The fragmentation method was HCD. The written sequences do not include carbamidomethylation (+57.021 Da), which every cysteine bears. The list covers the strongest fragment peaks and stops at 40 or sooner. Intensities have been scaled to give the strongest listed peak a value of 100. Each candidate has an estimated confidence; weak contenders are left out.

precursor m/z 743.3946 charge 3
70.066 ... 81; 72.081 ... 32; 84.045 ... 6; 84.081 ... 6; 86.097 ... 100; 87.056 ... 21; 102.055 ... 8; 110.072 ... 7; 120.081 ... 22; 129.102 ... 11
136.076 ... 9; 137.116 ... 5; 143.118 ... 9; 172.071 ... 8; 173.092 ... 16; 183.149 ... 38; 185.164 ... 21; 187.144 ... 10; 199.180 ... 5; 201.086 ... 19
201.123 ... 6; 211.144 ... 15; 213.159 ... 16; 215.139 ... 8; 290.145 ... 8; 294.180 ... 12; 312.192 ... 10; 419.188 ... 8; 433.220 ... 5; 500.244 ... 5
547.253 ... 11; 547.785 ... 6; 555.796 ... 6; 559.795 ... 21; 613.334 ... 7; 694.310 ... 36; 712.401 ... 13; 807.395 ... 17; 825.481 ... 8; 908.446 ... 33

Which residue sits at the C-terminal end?
Aspartate [D].

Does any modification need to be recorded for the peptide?
No reportable modification.

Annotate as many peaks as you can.
y2 290.145, y3 419.188, y4 547.253, y5 694.310, y6 807.395, y7 908.446, y9++ 559.795, b2 201.086, b5 500.244, b6 613.334, b7 712.401, b8 825.481, b11++ 555.796, a2 173.092, internal NG 172.071, internal PI-CO 183.149, internal LV-CO 185.164, internal IT-CO 187.144, internal PI 211.144, internal LV 213.159, internal IT 215.139, internal PIT-H2O 294.180, internal PIT 312.192, imm P 70.066, imm V 72.081, imm E-H2O 84.045, imm K-NH3 84.081, imm L/I 86.097, imm N 87.056, imm E 102.055, imm F 120.081

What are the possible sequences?
AENGKLVINGNPITIFQERD, probability 99%

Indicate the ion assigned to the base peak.
m/z 86.097, ion imm L/I, the immonium ion of leucine or isoleucine.

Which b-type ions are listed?
b2, b5, b6, b7, b8 and b11.

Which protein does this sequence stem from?
Glyceraldehyde-3-phosphate dehydrogenase (GAPDH, P04406), residues 62 to 81.

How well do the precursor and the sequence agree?
The expected m/z is 743.3938, making the error +1.0 ppm.